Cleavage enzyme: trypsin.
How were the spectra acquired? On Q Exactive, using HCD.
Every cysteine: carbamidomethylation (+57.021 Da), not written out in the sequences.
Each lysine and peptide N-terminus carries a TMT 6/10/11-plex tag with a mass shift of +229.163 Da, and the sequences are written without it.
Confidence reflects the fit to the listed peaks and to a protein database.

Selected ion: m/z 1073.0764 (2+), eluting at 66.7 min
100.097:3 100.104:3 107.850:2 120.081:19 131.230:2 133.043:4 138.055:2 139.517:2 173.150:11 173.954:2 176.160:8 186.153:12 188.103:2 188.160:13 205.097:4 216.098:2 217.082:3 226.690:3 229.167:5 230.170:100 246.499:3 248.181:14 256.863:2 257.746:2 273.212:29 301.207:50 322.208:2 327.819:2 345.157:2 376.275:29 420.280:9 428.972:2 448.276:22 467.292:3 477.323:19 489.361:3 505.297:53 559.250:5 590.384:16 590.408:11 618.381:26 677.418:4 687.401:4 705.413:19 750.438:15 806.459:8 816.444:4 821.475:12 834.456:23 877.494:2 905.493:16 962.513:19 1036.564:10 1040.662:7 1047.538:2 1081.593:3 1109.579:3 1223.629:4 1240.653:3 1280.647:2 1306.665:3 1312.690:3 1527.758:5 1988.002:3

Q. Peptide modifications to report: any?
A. None.

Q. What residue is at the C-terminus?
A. The residue is lysine (K).

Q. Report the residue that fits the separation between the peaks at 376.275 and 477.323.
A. A difference of 101.048 is observed; it matches threonine (T), residue mass 101.048.

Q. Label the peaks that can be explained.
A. 120.081 (imm. F) | 133.043 (imm. C(cam)) | 188.103 (internal-NT-CO) | 205.097 (internal-FG) | 216.098 (internal-NT) | 217.082 (internal-SE) | 230.170 (whole tag) | 273.212 (a1) | 301.207 (b1) | 345.157 (internal-ACL) | 376.275 (y1) | 420.280 (a2) | 448.276 (b2) | 477.323 (y2) | 505.297 (b3) | 590.384 (a4) | 590.408 (y3) | 618.381 (b4) | 677.418 (a5) | 687.401 (b5-H2O) | 705.413 (b5) | 750.438 (y4) | 806.459 (a6) | 816.444 (b6-H2O) | 821.475 (y5) | 834.456 (b6) | 877.494 (a7) | 905.493 (b7) | 962.513 (b8) | 1036.564 (y7) | 1081.593 (a9) | 1109.579 (b9) | 1223.629 (b10) | 1240.653 (y9) | 1306.665 (b11-H2O) | 1527.758 (y12)

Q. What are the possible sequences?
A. AFGLSEAGFNTACLTK 0.99

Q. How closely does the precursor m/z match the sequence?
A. The expected m/z is 1073.0744, making the error +1.9 ppm.

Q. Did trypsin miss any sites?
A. Missed cleavages: none.

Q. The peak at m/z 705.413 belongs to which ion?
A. The peak at m/z 705.413 belongs to b5, i.e. the first 5 residues (AFGLS), charge 1+.

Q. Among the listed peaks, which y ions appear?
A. y1, y2, y3, y4, y5, y7, y9 and y12.